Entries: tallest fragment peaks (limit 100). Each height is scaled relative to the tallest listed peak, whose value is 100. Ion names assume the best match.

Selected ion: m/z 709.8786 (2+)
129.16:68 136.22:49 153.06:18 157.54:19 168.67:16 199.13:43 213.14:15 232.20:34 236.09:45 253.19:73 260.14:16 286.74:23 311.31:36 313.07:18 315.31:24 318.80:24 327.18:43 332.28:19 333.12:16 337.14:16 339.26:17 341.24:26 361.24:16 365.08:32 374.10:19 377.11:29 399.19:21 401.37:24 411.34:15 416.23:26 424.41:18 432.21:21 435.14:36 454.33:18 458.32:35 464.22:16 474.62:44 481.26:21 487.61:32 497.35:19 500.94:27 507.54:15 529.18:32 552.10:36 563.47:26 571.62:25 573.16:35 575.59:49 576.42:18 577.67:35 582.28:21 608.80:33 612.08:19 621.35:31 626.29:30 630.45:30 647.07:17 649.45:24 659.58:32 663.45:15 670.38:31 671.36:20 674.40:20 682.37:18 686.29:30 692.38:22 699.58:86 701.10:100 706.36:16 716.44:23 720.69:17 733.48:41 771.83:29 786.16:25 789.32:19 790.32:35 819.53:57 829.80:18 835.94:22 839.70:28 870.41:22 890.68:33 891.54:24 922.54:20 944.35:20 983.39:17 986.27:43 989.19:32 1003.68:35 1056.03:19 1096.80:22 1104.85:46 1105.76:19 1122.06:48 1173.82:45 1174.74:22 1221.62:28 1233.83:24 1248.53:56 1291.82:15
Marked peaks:
- 129.16: y1-H2O
- 311.31: y7++
- 315.31: b3
- 399.19: b4-NH3
- 416.23: b4
- 435.14: y5
- 529.18: b5
- 621.35: y7
- 699.58: b7
- 701.10: p-H2O++
- 819.53: y9
- 890.68: y10
- 891.54: y10 13C
- 1003.68: y11
- 1104.85: y12
- 1105.76: y12 13C
- 1233.83: y13
Best candidate: KGETLAVVGESGSGK (prob. 0.99)
Modified residues: none
Elemental formula: C59H103N17O23
Monoisotopic mass: 1417.7413 Da
Matched intensity: 24%
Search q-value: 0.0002

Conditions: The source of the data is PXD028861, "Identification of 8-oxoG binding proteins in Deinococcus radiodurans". Organism of origin: Deinococcus radiodurans R1 = ATCC 13939 = DSM 20539. Conditions of this sample: strain: R1 (ATCC 13939); material: whole-cell lysate; genotype: wild type; treatment: 8-oxoG-modified RNA bait; medium: TGY; time: harvested at OD600 0.8; extract: RNA affinity pull-down eluate. Peptides were generated by digestion with trypsin. Fragmentation was carried out by HCD. Fragment tolerance: 0.5 m/z.